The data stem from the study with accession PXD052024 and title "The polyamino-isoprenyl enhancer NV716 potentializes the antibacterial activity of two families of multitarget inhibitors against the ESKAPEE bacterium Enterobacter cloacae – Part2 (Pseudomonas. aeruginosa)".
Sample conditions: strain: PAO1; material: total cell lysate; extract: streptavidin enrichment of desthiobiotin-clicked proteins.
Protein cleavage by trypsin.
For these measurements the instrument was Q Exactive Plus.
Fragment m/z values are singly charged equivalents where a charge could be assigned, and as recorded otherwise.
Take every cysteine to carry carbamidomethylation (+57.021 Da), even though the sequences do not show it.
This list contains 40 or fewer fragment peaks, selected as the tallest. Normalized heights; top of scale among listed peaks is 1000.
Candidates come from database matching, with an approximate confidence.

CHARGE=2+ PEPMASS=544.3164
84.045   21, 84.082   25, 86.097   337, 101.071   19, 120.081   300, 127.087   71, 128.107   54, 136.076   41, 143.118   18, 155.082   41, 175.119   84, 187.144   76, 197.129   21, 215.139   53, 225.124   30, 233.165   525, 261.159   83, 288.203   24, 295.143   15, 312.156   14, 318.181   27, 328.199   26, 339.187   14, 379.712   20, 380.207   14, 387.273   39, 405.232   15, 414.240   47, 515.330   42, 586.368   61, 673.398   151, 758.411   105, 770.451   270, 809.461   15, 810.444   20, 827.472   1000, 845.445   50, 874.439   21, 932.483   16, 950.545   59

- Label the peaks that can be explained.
  175.119,y1
288.203,y2
387.273,y3
515.330,y4
586.368,y5
673.398,y6
770.451,y7
827.472,y8
414.240,y8^2+
261.159,b2
318.181,b3
328.199,y6-H2O^2+
809.461,y8-H2O
810.444,y8-NH3
405.232,y8-H2O^2+
233.165,a2
127.087,int GP-CO
155.082,int GP
84.045,imm Q-NH3
86.097,imm L/I
101.071,imm Q
120.081,imm F

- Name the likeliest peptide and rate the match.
  FIGPSAQVIR
Estimated confidence: 99%
Not ruled out: n/a

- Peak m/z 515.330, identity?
  m/z 515.330 = y4; the last 4 residues (QVIR), charge 1+.